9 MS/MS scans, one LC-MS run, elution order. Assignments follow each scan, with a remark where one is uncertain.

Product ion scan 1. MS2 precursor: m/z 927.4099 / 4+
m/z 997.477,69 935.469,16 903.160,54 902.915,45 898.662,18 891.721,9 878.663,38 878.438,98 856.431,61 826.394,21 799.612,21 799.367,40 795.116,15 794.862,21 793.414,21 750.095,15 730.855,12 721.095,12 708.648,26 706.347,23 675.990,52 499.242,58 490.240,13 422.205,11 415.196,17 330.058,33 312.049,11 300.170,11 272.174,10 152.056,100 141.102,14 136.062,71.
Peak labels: 706.347 is y(8), 422.205 is y(9) 2+ +H, 997.477 is y(11) +PG, 499.242 is y(11) 2+, 730.855 is y(16) 2+, 300.170 is b(2) +IW, 415.196 is b(3) +D, 490.240 is y(11)-H2O 2+, 272.174 is a(2), 902.915 is parent-H3PO4 4+, 903.160 is parent-H3PO4 4+ iso1
Possible sequences:
- IWDPTPSHT(ph)PAGAAT(ph)PGRGDTPGHATPGHGGATSSAR	very weak, 10%
- IWDPTPSHT(ph)PAGAATPGRGDT(ph)PGHATPGHGGATSSAR	very weak, 10%
- IWDPT(ph)PSHT(ph)PAGAATPGRGDTPGHATPGHGGATSSAR	very weak, 5%
- IWDPT(ph)PSHTPAGAAT(ph)PGRGDTPGHATPGHGGATSSAR	very weak, 5%
The site of the modification is ambiguous.
Neutral mass: 3705.610 Da

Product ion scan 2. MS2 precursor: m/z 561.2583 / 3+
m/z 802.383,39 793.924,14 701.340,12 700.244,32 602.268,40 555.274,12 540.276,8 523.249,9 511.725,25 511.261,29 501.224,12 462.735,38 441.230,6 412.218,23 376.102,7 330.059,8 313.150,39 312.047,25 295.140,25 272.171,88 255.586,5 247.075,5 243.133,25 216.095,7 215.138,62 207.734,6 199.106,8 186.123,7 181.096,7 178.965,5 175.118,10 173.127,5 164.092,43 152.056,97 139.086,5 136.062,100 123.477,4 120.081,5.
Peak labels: 175.118 is y(1) +R, 272.171 is y(2) +P, 700.244 is y(5) +TC(cam)S(ph), 243.133 is b(2) +LE, 441.230 is b(4) +PT, 555.274 is b(5) +N, 501.224 is y(4)-H3PO4, 602.268 is y(5)-H3PO4, 701.340 is y(6)-H3PO4, 802.383 is y(7)-H3PO4, 215.138 is a(2), 295.140 is int PTN-H2O, 313.150 is int PTN, 412.218 is int PTNV, 540.276 is int PTNVQ
Possible sequences:
- LEPTNVQTVTC(cam)S(ph)PR	strong, 95%
Mass error: -0.7 ppm
Neutral mass: 1680.753 Da

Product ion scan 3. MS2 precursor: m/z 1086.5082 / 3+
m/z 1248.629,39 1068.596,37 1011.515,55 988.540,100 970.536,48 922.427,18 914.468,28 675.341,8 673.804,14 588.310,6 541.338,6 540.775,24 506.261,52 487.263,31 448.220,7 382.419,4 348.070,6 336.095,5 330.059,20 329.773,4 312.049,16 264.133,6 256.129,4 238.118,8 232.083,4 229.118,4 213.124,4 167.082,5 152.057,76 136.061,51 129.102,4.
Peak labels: 487.263 is y(4), 588.310 is y(5) +T, 914.468 is y(9), 1011.515 is y(10) +P, 506.261 is y(10) 2+, 673.804 is y(13) 2+ +PAS(ph), 229.118 is b(2) +VE, 922.427 is b(9), 540.775 is y(11)-H3PO4 2+, 1248.629 is y(13)-H3PO4, 675.341 is y(14)-H3PO4 2+, 238.118 is int PGT-H2O, 256.129 is int PGT, 336.095 is int PAS(ph)
Possible sequences:
- VESGDPSLHPPPSPGTPSATPAS(ph)PPASATPSQR	strong, 90%
Mass error: -0.3 ppm
Neutral mass: 3256.503 Da

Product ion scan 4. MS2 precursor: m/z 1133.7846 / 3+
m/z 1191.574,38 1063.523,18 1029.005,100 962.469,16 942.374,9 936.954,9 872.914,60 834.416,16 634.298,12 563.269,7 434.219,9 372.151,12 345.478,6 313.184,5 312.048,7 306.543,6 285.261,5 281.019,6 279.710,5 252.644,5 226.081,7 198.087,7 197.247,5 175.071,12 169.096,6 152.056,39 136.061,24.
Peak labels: 434.219 is y(3) +QMR, 563.269 is y(4) +E, 634.298 is y(5) +A, 834.416 is y(7) +SL, 962.469 is y(8) +Q, 1063.523 is y(9) +T, 1191.574 is y(11) +GA, 872.914 is y(17) 2+, 936.954 is y(18) 2+ +K, 1029.005 is y(20) 2+ +PS, 175.071 is b(2) +SS, 372.151 is b(4)-H3PO4, 313.184 is int PSK
Possible sequences:
- SSS(ph)QPSS(ph)C(cam)C(cam)SDPSKPGGNVEGATQSLAEQMR	very weak, 15%
- SSS(ph)QPS(ph)SC(cam)C(cam)SDPSKPGGNVEGATQSLAEQMR	very weak, 15%
- SSS(ph)QPSSC(cam)C(cam)S(ph)DPSKPGGNVEGATQSLAEQMR	very weak, 10%
- SSSQPSS(ph)C(cam)C(cam)S(ph)DPSKPGGNVEGATQSLAEQMR	very weak, 5%
The site of the modification is ambiguous.
Neutral mass: 3398.332 Da

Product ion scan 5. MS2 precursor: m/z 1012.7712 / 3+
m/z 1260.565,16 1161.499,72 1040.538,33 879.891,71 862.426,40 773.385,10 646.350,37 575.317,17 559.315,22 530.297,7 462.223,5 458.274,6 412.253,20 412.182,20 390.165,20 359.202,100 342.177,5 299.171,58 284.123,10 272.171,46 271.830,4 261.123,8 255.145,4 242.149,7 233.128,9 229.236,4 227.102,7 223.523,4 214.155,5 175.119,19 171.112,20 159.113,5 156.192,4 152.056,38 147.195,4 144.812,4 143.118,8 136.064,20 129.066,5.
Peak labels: 175.119 is y(1) +R, 272.171 is y(2) +P, 359.202 is y(3) +S, 458.274 is y(4) +V, 559.315 is y(5) +T, 646.350 is y(6) +S, 862.426 is y(8) +SE, 171.112 is b(2) +GI, 299.171 is b(3) +Q, 412.253 is b(4) +L, 575.317 is b(5) +Y, 255.145 is y(2)-NH3, 342.177 is y(3)-NH3, 1161.499 is y(11)-H3PO4, 879.891 is y(17)-H3PO4 2+, 773.385 is b(7)-H2O, 1260.565 is b(11)-NH3, 143.118 is a(2), 214.155 is int IQ-CO, 227.102 is int EP, 233.128 is int PY-CO, 242.149 is int IQ, 261.123 is int PY, 284.123 is int PEG, 390.165 is int PYE, 412.182 is int PEGQ
Possible sequences:
- GIQLYDTPYEPEGQSVDS(ph)DSESTVSPR	very strong, 98%
Mass error: -0.1 ppm
Neutral mass: 3035.292 Da

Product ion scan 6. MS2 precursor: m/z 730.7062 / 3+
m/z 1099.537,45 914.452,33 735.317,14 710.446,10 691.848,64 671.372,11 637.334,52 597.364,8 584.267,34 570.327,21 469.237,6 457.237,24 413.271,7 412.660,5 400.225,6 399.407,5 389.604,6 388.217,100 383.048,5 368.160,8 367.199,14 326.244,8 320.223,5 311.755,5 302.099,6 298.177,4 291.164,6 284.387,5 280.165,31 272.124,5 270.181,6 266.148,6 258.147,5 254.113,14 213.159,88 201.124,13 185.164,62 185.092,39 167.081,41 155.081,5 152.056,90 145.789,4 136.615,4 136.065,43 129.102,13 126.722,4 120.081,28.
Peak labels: 291.164 is y(3) +GSK, 388.217 is y(4) +P, 213.159 is b(2) +VL, 326.244 is b(3) +L, 413.271 is b(4) +S, 597.364 is b(6) +PS, 710.446 is b(7) +I, 129.102 is y(1)-H2O, 457.237 is y(5)-H3PO4, 570.327 is y(6)-H3PO4, 671.372 is y(7)-H3PO4, 400.225 is y(8)-H3PO4 2+, 914.452 is y(9)-H3PO4, 1099.537 is y(11)-H3PO4, 691.848 is y(14)-H3PO4 2+, 185.164 is a(2), 155.081 is int PG, 167.081 is int SP-H2O, 185.092 is int SP, 201.124 is int LS, 254.113 is int SPS-H2O, 272.124 is int SPS, 280.165 is int LSP-H2O, 298.177 is int LSP, 469.237 is int PSVGQ, 584.267 is int PSVGQD
Possible sequences:
- VLLSPSIPSVGQDQTLS(ph)PGSK	very strong, 98%
Mass error: -0.6 ppm
Neutral mass: 2189.097 Da

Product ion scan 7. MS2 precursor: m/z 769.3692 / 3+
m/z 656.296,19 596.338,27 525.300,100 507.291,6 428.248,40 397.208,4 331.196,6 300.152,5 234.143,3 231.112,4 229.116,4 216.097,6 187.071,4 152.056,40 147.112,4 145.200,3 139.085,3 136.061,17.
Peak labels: 147.112 is y(1) +K, 234.143 is y(2) +S, 331.196 is y(3) +P, 428.248 is y(4) +P, 525.300 is y(5) +P, 596.338 is y(6) +A, 507.291 is y(5)-H2O, 656.296 is b(7)-H3PO4, 187.071 is int GE, 216.097 is int SQ, 229.116 is int LD, 300.152 is int LGE
Possible sequences:
- AAS(ph)PPSYTLDLGESQLAPPPSK	weak, 45%
- AASPPSYTLDLGES(ph)QLAPPPSK	very weak, 25%
- AASPPS(ph)YTLDLGESQLAPPPSK	very weak, 15%
The site of the modification is ambiguous.
Neutral mass: 2305.086 Da

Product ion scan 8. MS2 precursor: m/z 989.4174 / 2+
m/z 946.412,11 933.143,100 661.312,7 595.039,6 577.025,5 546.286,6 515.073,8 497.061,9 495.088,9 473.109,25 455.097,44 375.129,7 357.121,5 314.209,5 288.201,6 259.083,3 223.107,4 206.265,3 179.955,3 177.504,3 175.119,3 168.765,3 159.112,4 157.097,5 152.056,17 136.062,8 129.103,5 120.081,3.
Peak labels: 175.119 is y(1) +R, 288.201 is y(2) +L, 546.286 is y(4) +EE, 661.312 is y(5) +D, 157.097 is b(2) +GV, 946.412 is y(8)-H3PO4, 129.103 is a(2), 120.081 is immonium F
Possible sequences:
- GVSDSLLFDTS(ph)DDEELR	weak, 45%
- GVSDSLLFDT(ph)SDDEELR	weak, 40%
The site of the modification is ambiguous.
Neutral mass: 1976.820 Da

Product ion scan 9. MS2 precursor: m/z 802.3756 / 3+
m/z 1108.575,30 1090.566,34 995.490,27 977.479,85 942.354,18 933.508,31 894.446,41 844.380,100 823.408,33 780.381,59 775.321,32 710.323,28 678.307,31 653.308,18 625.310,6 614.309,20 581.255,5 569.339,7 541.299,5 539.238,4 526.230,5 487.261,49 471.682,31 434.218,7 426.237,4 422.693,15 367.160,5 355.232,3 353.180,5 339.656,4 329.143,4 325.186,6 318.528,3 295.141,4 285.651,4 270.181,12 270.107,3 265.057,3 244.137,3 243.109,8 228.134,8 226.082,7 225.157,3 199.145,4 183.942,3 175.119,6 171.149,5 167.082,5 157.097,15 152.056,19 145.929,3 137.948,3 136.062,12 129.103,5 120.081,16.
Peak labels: 175.119 is y(1) +R, 434.218 is y(3) +MQ, 581.255 is y(4) +M(ox), 678.307 is y(5) +P, 339.656 is y(5) 2+, 942.354 is y(7) +PS(ph), 471.682 is y(7) 2+, 353.180 is b(4), 653.308 is b(6) +YH, 710.323 is b(7) +G, 823.408 is b(8) +L, 894.446 is b(9) +A, 995.490 is b(10) +T, 1108.575 is b(11) +L, 614.309 is y(5)-CH4SO, 844.380 is y(7)-H3PO4, 422.693 is y(7)-H3PO4 2+, 977.479 is b(10)-H2O, 1090.566 is b(11)-H2O, 325.186 is a(4), 625.310 is a(6), 228.134 is int LN, 243.109 is int NQ, 265.057 is int PS(ph)
Possible sequences:
- (pyro)-QGAIYHGLATLLNQPS(ph)PM(ox)MQR	strong, 95%
- (pyro)-QGAIYHGLATLLNQPS(ph)PMM(ox)QR	very weak, 5%
The site of the modification is ambiguous.
Mass error: -0.8 ppm
Neutral mass: 2404.105 Da

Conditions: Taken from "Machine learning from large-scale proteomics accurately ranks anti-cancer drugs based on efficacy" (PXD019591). Sample from Homo sapiens. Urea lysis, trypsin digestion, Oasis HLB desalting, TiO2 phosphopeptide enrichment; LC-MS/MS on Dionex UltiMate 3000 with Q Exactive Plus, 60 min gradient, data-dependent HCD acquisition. Digestion: trypsin. The data come from Q Exactive Plus.